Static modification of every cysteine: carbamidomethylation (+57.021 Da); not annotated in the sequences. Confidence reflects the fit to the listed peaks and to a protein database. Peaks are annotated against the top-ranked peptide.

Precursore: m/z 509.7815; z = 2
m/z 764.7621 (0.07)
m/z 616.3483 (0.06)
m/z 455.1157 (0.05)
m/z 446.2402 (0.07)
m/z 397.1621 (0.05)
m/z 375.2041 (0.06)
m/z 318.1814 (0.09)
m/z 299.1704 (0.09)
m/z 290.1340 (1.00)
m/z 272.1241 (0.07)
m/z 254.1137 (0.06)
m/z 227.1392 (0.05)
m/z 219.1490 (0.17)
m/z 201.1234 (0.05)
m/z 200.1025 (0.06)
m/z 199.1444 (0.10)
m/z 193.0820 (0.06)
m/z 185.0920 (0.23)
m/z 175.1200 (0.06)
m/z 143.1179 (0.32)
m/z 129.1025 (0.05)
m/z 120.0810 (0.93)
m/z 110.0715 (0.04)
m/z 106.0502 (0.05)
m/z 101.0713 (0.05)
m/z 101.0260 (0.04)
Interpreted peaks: [(290.1340, "y3"), (120.0810, "F immonium"), (143.1179, "a2"), (185.0920, "internal-PS"), (318.1814, "b3"), (299.1704, "internal-VQA"), (446.2402, "internal-FVQA"), (272.1241, "y3-H2O"), (193.0820, "y2"), (616.3483, "b6"), (200.1025, "internal-QA"), (375.2041, "internal-FVQ"), (101.0713, "Q immonium"), (106.0502, "y1")]
Peptide candidates:
1. GLFVQALPSS	firm
PTMs: none
Elemental formula: C47H75N11O14
Error: -1.0 ppm
Backbone bonds with an ion: 5 of 9
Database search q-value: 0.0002
Stretches of unproven order: G1-F3, V4-A6

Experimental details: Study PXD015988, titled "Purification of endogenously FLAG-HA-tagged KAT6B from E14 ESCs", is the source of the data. The sample was sourced from Mus musculus. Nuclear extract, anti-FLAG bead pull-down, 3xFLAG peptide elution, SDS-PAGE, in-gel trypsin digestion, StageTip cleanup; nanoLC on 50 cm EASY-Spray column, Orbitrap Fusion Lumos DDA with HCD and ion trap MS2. Sample details: strain: E14 embryonic stem cells; material: nuclear extract; genotype: endogenous N-terminal FLAG-HA-tagged Kat6b; treatment: FLAG affinity purification, bait KAT6B; extract: anti-FLAG pull-down eluate, in-gel trypsin digest. Digestion of the proteins employed trypsin. The measurements used Orbitrap Fusion Lumos as the mass spectrometer and HCD for fragmentation.